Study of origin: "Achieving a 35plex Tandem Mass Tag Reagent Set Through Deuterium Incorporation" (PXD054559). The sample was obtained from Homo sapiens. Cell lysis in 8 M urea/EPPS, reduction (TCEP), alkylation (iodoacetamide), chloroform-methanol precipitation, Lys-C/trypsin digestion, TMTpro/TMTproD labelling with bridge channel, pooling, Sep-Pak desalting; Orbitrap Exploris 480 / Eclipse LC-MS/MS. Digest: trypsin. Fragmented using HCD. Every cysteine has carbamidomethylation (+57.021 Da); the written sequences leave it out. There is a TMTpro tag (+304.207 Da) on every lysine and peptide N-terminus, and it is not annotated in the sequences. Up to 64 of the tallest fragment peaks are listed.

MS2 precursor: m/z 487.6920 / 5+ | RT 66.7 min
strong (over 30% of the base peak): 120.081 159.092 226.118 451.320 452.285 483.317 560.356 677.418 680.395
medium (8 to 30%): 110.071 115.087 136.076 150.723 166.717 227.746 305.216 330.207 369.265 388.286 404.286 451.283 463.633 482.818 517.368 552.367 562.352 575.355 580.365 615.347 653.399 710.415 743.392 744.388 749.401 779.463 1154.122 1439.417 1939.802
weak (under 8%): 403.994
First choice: KLDPGWNPQIPEK [99%]
PTMs: only the fixed ones
Bond coverage: 8 of 12
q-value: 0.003
Source protein: Acyl-CoA-binding domain-containing protein 6 (ACBD6, Q9BR61)
Protein's organism: Homo sapiens
Peak assignments: 159.092 (immonium W); 226.118 (internal-PQ); 305.216 (cleaved tag); 330.207 (y3-H2O^2); 369.265 (b1^2); 451.320 (y1); 483.317 (b3^2); 560.356 (b5^2); 562.352 (y2-H2O); 580.365 (y2); 653.399 (b6^2); 677.418 (y3); 710.415 (b7^2)